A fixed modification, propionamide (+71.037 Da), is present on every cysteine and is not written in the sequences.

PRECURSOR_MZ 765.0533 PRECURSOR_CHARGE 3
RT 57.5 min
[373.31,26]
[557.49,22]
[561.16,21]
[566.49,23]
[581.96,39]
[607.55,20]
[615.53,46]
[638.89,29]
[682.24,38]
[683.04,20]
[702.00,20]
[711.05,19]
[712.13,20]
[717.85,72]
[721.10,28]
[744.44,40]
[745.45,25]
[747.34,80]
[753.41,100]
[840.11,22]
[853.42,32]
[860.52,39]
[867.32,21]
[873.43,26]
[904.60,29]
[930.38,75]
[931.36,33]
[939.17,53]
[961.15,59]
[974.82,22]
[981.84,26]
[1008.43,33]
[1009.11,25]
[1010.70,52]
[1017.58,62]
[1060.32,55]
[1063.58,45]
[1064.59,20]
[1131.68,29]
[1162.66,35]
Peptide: ATDIHWEPIVNSGEEEIVVR (firm)
Elemental formula: C101H157N27O34
Calculated monoisotopic mass: 2292.1386 Da
Precursor mass error: -0.2 ppm
Matched intensity: 62%
Cleavages seen: 12 of 19
Observed mass: 2292.138 Da
Stretches of unproven order: A1-E7, P8-I9
Ion assignments:
y8: 930.38
y9: 1017.58
b17^2: 961.15
b19^2: 1060.32
b18^2: 1010.70
y5: 615.53
b9: 1063.58
y6: 744.44
b10^2: 581.96
b12^2: 682.24
b10: 1162.66
y8 isotope: 931.36
b7: 853.42
y10: 1131.68
b11^2: 638.89
b16^2: 904.60
y13^2: 721.10
y7: 873.43
y3: 373.31
y10^2: 566.49
b15^2: 840.11
y10-H2O^2: 557.49
b13-H2O^2 or y18-H2O^3: 702.00
b9 isotope: 1064.59
y13-H2O^2: 712.13
b13^2: 711.05

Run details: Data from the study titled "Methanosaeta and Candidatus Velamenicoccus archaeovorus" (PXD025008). Conditions of this sample: run type: fraction series; organism: Methanosaeta and Candidatus Velamenicoccus archaeovorus (enrichment culture); material: cells; medium: methanogenic medium with limonene as carbon source; extract: 10 000 S pellet (10kS cells); fraction: gel slice 02. The digest was prepared with trypsin. Measured on LTQ Orbitrap Velos (CID). MS2 resolution: low (0.5 m/z tolerance).